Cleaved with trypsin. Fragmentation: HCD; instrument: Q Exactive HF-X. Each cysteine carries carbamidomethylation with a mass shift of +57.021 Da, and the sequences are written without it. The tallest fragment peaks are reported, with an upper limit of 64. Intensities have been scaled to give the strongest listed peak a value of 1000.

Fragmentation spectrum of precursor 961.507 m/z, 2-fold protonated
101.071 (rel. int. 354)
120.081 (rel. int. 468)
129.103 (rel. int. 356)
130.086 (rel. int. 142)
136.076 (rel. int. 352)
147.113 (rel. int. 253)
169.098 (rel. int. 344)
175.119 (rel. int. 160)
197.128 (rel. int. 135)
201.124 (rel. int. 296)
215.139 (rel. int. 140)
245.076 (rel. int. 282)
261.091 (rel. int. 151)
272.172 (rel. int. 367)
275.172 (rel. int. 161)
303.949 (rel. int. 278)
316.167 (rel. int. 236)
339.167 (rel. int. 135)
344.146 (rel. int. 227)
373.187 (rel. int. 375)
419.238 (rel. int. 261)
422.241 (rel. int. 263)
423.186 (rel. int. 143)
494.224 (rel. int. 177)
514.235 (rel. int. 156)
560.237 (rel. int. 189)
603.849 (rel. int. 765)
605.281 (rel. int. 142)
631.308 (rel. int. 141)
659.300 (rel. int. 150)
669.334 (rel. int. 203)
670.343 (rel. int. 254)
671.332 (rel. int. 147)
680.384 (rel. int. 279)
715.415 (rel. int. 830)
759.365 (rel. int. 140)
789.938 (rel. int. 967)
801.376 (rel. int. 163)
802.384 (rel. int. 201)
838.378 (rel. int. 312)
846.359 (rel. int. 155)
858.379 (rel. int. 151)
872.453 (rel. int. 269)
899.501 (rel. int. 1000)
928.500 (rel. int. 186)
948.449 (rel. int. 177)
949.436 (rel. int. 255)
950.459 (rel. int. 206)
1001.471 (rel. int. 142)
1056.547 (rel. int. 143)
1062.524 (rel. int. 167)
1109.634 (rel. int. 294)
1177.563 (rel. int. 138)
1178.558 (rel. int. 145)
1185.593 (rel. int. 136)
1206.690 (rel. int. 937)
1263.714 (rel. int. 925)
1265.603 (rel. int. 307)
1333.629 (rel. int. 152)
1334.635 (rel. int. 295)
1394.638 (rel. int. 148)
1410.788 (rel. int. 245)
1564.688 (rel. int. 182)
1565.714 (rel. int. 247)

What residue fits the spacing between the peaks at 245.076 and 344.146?
The spacing of 99.070 matches valine (V), whose residue mass is 99.068.

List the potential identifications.
EDVPAFGPPLPSPPVFQK
ID confidence: 99%

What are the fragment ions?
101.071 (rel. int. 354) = immonium Q
120.081 (rel. int. 468) = immonium F
129.103 (rel. int. 356) = y1-H2O
130.086 (rel. int. 142) = y1-NH3
136.076 (rel. int. 352) = ?
147.113 (rel. int. 253) = y1
169.098 (rel. int. 344) = internal PA
175.119 (rel. int. 160) = ?
197.128 (rel. int. 135) = internal VP
201.124 (rel. int. 296) = ?
215.139 (rel. int. 140) = ?
245.076 (rel. int. 282) = b2
261.091 (rel. int. 151) = ?
272.172 (rel. int. 367) = ?
275.172 (rel. int. 161) = y2
303.949 (rel. int. 278) = ?
316.167 (rel. int. 236) = internal PAF
339.167 (rel. int. 135) = ?
344.146 (rel. int. 227) = b3
373.187 (rel. int. 375) = internal PAFG
419.238 (rel. int. 261) = ?
422.241 (rel. int. 263) = y3
423.186 (rel. int. 143) = b4-H2O
494.224 (rel. int. 177) = b5-H2O
514.235 (rel. int. 156) = ?
560.237 (rel. int. 189) = ?
603.849 (rel. int. 765) = y11(2+)
605.281 (rel. int. 142) = ?
631.308 (rel. int. 141) = a6
659.300 (rel. int. 150) = b6
669.334 (rel. int. 203) = ?
670.343 (rel. int. 254) = ?
671.332 (rel. int. 147) = ?
680.384 (rel. int. 279) = ?
715.415 (rel. int. 830) = y6
759.365 (rel. int. 140) = ?
789.938 (rel. int. 967) = y15(2+)
801.376 (rel. int. 163) = ?
802.384 (rel. int. 201) = ?
838.378 (rel. int. 312) = ?
846.359 (rel. int. 155) = ?
858.379 (rel. int. 151) = ?
872.453 (rel. int. 269) = ?
899.501 (rel. int. 1000) = y8
928.500 (rel. int. 186) = ?
948.449 (rel. int. 177) = ?
949.436 (rel. int. 255) = ?
950.459 (rel. int. 206) = ?
1001.471 (rel. int. 142) = ?
1056.547 (rel. int. 143) = ?
1062.524 (rel. int. 167) = ?
1109.634 (rel. int. 294) = y10
1177.563 (rel. int. 138) = ?
1178.558 (rel. int. 145) = ?
1185.593 (rel. int. 136) = ?
1206.690 (rel. int. 937) = y11
1263.714 (rel. int. 925) = y12
1265.603 (rel. int. 307) = ?
1333.629 (rel. int. 152) = ?
1334.635 (rel. int. 295) = ?
1394.638 (rel. int. 148) = ?
1410.788 (rel. int. 245) = y13
1564.688 (rel. int. 182) = ?
1565.714 (rel. int. 247) = ?

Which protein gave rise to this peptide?
Rap1 GTPase-activating protein 2 (Rap1gap2, Q5SVL6), residues 388 to 405.